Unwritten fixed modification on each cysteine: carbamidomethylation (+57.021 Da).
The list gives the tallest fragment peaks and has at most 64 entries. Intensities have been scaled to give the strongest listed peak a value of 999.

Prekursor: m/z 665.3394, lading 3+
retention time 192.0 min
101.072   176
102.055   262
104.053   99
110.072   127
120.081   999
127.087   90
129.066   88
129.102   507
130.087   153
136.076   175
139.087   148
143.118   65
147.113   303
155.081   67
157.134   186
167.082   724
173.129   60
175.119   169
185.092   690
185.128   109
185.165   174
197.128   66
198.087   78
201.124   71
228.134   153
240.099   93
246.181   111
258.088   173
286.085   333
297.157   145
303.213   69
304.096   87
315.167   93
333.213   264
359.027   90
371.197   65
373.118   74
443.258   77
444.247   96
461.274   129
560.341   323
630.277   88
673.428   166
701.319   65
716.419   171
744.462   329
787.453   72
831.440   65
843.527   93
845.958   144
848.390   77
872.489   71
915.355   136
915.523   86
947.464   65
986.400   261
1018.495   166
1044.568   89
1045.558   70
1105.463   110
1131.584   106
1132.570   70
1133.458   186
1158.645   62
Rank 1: (carb)-EMSGDVRDAFVAIVQSVK
Certainty: very high
Chemical formula: C85H140N24O29S
Error: +1.2 ppm
Matched intensity: 58%
Backbone bonds with an ion: 10 of 17
Protein's organism: Homo sapiens
Observed mass: 1992.996 Da
Order taken from the database: E1-M2, S3-D5, V6-F10
Peaks accounted for:
101.072   176 [Q immonium]
102.055   262 [E immonium]
104.053   99 [M immonium]
110.072   127 [n/a]
120.081   999 [F immonium]
127.087   90 [n/a]
129.066   88 [n/a]
129.102   507 [y1-H2O+]
130.087   153 [y1-NH3+]
136.076   175 [n/a]
139.087   148 [n/a]
143.118   65 [n/a]
147.113   303 [y1+]
155.081   67 [n/a]
157.134   186 [internal-AI-CO]
167.082   724 [n/a]
173.129   60 [n/a]
175.119   169 [n/a]
185.092   690 [n/a]
185.128   109 [internal-AI]
185.165   174 [n/a]
197.128   66 [n/a]
198.087   78 [n/a]
201.124   71 [n/a]
228.134   153 [internal-VQ]
240.099   93 [n/a]
246.181   111 [y2+]
258.088   173 [n/a]
286.085   333 [b2-H2O+]
297.157   145 [internal-VQS-H2O]
303.213   69 [n/a]
304.096   87 [b2+]
315.167   93 [internal-VQS]
333.213   264 [y3+]
359.027   90 [n/a]
371.197   65 [n/a]
373.118   74 [b3-H2O+]
443.258   77 [y4-H2O+]
444.247   96 [y4-NH3+]
461.274   129 [y4+]
560.341   323 [y5+]
630.277   88 [n/a]
673.428   166 [y6+]
701.319   65 [n/a]
716.419   171 [y13++]
744.462   329 [y7+]
787.453   72 [n/a]
831.440   65 [n/a]
843.527   93 [y8+]
845.958   144 [y16++]
848.390   77 [n/a]
872.489   71 [n/a]
915.355   136 [b8-H2O+]
915.523   86 [n/a]
947.464   65 [n/a]
986.400   261 [b9-H2O+]
1018.495   166 [n/a]
1044.568   89 [n/a]
1045.558   70 [n/a]
1105.463   110 [n/a]
1131.584   106 [n/a]
1132.570   70 [n/a]
1133.458   186 [b10-H2O+]
1158.645   62 [y11-H2O+]

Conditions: Sample from Homo sapiens. Experimental condition: material: peripheral blood mononuclear cells; treatment: inflammatory stimulation; extract: cytoplasmic protein fraction; method: Q Exactive, shotgun LC-MS/MS. For digestion, trypsin was used. Fragmentation = HCD.